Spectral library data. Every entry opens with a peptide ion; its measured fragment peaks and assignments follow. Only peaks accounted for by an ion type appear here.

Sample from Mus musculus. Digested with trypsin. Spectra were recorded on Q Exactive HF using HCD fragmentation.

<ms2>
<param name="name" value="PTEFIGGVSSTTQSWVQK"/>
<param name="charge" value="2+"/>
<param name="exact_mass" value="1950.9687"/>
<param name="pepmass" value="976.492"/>
<mass_to_charge>120.081 129.102 130.087 147.113 159.093 171.113 181.097 199.108 228.135 231.098 257.163 258.143 275.172 277.120 310.140 328.150 374.239 378.165 447.223 457.206 475.218 560.313 570.296 588.302 627.319 647.352 702.349 775.409 783.407 801.411 876.464 877.449 1064.533 1151.569 1307.672 1346.679 1347.671 1364.680 1477.769 1624.837</mass_to_charge>
<height>6 14 8 16 9 16 21 32 8 7 9 16 15 10 40 57 17 11 35 13 100 40 8 22 6 25 8 7 5 17 10 5 18 63 26 6 7 90 21 9</height>
<ion>"imm F" "y1-H2O" "y1-NH3" "y1" "imm W" "a2" "b2-H2O" "b2" "int(VQ)" "int(TE)" "y2-H2O" "y2-NH3" "y2" "int(EF)" "b3-H2O" "b3" "y3" "int(TEF)" "a4" "b4-H2O" "b4" "y4" "b5-H2O" "b5" "b6-H2O" "y5" "b7" "y6" "b8-H2O" "b8" "y7" "y16²⁺" "y9" "y10" "y12" "y13-H2O" "y13-H2O 13C" "y13" "y14" "y15"</ion>
</ms2>
P(correct): 99%

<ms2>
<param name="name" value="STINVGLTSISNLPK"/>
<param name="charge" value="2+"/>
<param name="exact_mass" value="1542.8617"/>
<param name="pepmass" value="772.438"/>
<mass_to_charge>129.102 130.086 147.113 189.086 244.165 284.160 416.213 515.281 558.323 758.436 786.431 859.483 972.573 1029.595 1128.658 1242.686</mass_to_charge>
<height>30 15 39 26 50 33 28 26 19 17 14 42 13 100 16 18</height>
<ion>"y1-H2O" "y1-NH3" "y1" "b2" "y2" "b3-H2O" "b4" "b5" "y5" "y7" "b8" "y8" "y9" "y10" "y11" "y12"</ion>
</ms2>
P(correct): 99%